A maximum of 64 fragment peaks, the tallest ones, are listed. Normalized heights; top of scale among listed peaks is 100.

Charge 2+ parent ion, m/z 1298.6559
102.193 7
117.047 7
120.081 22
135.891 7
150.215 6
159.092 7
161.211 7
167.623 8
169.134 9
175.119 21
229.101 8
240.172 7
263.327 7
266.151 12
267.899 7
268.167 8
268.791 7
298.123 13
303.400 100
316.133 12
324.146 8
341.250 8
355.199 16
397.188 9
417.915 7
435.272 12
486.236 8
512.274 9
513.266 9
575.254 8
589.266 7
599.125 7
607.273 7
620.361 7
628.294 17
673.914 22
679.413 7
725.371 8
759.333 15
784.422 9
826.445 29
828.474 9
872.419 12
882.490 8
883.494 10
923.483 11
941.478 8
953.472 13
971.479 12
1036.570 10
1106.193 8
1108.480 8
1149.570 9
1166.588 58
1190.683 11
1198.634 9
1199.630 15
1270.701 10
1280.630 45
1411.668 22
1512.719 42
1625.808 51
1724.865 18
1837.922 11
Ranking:
- MPSVAGTDLVLTMNPQDYEVIFR	probable
Modifications: none; Calculated monoisotopic mass: 2595.2713 Da; Precursor error: +10.0 ppm; Share of listed intensity explained: 50%; Backbone bonds with an ion: 14 of 22; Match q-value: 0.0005; Observed mass: 2595.297 Da; Residues whose order the peaks leave open: M1-P2, V4-A5, G6-D8, P15-Q16, Y18-V20, I21-F22
What each peak is: y9+ at 1166.588 | y13+ at 1625.808 | y10+ at 1280.630 | y12+ at 1512.719 | y6+ at 826.445 | imm(F) at 120.081 | y11+ at 1411.668 | y1+ at 175.119 | y14+ at 1724.865 | internal PSVA at 355.199 | b8+ at 759.333 | b10-H2O+ at 953.472 | b3-H2O+ at 298.123 | b9+ at 872.419 | b3+ at 316.133 | b10+ at 971.479 | y3+ at 435.272 | internal PSVAGT at 513.266 | y9-NH3+ at 1149.570 | b4-H2O+ at 397.188 | b2+ at 229.101 | b5+ at 486.236 | y7+ at 941.478

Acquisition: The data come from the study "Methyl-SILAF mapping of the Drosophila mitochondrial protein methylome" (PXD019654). Species of origin: Drosophila melanogaster. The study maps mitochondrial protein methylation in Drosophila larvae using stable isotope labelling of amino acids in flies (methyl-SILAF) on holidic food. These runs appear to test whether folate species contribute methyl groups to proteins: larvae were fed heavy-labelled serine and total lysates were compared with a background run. Proteins were digested with trypsin. Fragmentation mode: HCD.